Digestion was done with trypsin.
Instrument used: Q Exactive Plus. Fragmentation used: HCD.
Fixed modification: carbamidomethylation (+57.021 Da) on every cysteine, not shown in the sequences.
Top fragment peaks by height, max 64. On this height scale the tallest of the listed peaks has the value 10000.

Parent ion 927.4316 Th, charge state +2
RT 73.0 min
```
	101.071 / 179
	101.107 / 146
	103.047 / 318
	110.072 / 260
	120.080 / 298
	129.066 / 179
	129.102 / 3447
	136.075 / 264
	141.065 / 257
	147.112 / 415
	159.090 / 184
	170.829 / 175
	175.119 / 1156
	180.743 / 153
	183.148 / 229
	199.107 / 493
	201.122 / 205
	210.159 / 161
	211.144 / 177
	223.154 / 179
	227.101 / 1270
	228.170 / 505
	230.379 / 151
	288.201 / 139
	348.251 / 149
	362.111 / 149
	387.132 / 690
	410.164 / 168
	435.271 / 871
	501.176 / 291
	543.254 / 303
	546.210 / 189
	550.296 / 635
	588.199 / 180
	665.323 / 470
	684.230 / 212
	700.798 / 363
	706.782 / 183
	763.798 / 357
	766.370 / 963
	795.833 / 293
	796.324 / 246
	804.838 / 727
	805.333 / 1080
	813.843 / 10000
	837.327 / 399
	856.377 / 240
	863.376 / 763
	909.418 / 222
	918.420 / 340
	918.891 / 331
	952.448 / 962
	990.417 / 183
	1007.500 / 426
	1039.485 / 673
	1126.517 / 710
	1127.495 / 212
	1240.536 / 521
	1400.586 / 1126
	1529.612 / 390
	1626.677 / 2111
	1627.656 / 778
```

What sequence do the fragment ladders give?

At charge 2+, a precursor m/z of 927.4316 gives a neutral mass of 1852.849 Da.

The y series is read from the C-terminus and starts from water plus a proton (19.018):
y1 175.119: +156.101 = R
y2 288.201: +113.082 = L/I
y3 435.271: +147.070 = F
y4 550.296: +115.025 = D
y5 665.323: +115.027 = D
y6 766.370: +101.047 = T
y7 952.448: +186.078 = W
y8 1039.485: +87.037 = S
y9 1126.517: +87.032 = S
y11 1400.586: +274.069 = maybe C(+57.02) + N; order not shown
y12 1529.612: +129.026 = E
y13 1626.677: +97.065 = P
Last y ion to whole peptide (MH+): 227.18 = maybe K + V; order not shown

These singly charged ions give only part of the sequence: [227.18 Da]PE[274.069 Da]SSWTDDFLR. L = Leu or Ile.

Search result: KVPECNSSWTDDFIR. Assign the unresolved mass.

Gap 227.18 -> KV (227.163)
Gap 274.069 -> C[+57.0215]N (274.074)
Peptide mass: 1852.841 Da (calculated).

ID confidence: very high, 99%
Annotated peaks: 813.843 [y13++], 1626.677 [y13], 227.101 [int(PE)], 175.119 [y1], 1400.586 [y11], 805.333 [y13-NH3++], 766.370 [y6], 952.448 [y7], 435.271 [y3], 863.376 [y14++], 804.838 [y13-H2O++], 1126.517 [y9], 387.132 [int(PEC)], 1039.485 [y8], 550.296 [y4], 228.170 [b2], 199.107 [int(PE-CO)], 665.323 [y5], 1529.612 [y12], 700.798 [y11++], 918.420 [p-H2O++], 120.080 [immonium F], 501.176 [int(PECN)], 159.090 [immonium W], 211.144 [b2-NH3], 210.159 [b2-H2O], 362.111 [int(CNS)], 101.107 [a1], 288.201 [y2]